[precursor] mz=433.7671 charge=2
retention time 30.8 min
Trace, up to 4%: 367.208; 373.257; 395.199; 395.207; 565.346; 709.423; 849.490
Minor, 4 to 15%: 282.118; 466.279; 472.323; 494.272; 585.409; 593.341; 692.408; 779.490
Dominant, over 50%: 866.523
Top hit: SH[Carbamidomethyl]LVVVR (confidence 0.90)
PTMs: carbamidomethylation on H2
Precursor mass error: +7.2 ppm
Matched intensity: 98%
Observed mass: 865.520 Da
Residues the ladder does not order: none
Annotated peaks:
282.118 b2
367.208 a3
373.257 y3
395.207 b3
466.279 a4
472.323 y4
494.272 b4
565.346 a5
585.409 y5
593.341 b5
692.408 b6
779.490 y6
866.523 parent

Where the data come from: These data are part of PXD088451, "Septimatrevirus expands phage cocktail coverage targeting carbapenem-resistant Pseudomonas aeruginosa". For digestion, trypsin was used. MS used: timsTOF HT.